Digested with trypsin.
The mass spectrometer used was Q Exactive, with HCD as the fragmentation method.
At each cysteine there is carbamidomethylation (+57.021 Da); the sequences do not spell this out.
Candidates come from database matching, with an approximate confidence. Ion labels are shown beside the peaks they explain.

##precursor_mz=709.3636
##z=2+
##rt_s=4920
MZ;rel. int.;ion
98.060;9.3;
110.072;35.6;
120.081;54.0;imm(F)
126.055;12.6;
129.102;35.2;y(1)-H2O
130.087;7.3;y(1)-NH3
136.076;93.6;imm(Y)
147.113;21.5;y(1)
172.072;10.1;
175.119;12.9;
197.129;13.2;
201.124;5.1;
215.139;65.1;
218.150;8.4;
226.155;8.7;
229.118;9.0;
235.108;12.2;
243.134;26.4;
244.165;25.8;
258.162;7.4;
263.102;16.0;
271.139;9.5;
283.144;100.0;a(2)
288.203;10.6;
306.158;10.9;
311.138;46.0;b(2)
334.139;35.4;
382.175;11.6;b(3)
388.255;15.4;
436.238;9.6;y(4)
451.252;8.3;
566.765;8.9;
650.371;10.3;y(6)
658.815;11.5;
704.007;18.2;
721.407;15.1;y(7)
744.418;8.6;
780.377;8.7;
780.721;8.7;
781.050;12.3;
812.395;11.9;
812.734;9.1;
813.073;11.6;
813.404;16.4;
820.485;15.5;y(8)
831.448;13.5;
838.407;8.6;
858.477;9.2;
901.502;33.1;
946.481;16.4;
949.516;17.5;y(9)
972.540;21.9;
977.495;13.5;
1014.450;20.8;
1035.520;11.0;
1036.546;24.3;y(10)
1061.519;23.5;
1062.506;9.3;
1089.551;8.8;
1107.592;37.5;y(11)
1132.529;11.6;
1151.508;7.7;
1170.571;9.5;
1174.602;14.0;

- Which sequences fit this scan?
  {"YFASEVATLTTSK": "confident"}